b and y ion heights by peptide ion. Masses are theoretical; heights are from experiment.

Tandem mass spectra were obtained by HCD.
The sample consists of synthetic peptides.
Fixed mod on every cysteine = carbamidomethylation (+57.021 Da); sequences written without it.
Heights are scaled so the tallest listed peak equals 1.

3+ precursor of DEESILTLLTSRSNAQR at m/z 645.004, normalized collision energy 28
pic 245.077 intensité 0.40 (b2)
pic 374.119 intensité 0.14 (b3)
pic 409.715 intensité 0.02 (y7++)
pic 460.239 intensité 0.07 (y8++)
pic 461.151 intensité 0.09 (b4)
pic 516.781 intensité 0.11 (y9++)
pic 573.323 intensité 0.13 (y10++)
pic 574.235 intensité 0.03 (b5)
pic 623.847 intensité 0.48 (y11++)
pic 680.389 intensité 1.00 (y12++)
pic 687.320 intensité 0.01 (b6)
pic 736.931 intensité 0.31 (y13++)
pic 780.447 intensité 0.66 (y14++)
pic 844.968 intensité 0.64 (y15++)

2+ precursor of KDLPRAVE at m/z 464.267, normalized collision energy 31
pic 148.060 intensité 0.07 (y1)
pic 244.129 intensité 0.08 (b2)
pic 341.206 intensité 0.02 (b6++)
pic 357.213 intensité 0.07 (b3)
pic 390.740 intensité 0.03 (b7++)
pic 474.267 intensité 0.04 (y4)
pic 571.320 intensité 0.63 (y5)
pic 684.404 intensité 0.60 (y6)
pic 780.473 intensité 0.02 (b7)
pic 799.431 intensité 1.00 (y7)

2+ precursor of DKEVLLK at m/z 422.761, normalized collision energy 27
pic 147.113 intensité 0.65 (y1)
pic 244.129 intensité 0.16 (b2)
pic 260.197 intensité 0.35 (y2)
pic 365.247 intensité 0.58 (y6++)
pic 373.172 intensité 0.14 (b3)
pic 373.281 intensité 0.19 (y3)
pic 472.240 intensité 0.13 (b4)
pic 472.349 intensité 0.27 (y4)
pic 585.324 intensité 0.30 (b5)
pic 601.392 intensité 1.00 (y5)
pic 698.408 intensité 0.16 (b6)
pic 729.487 intensité 0.02 (y6)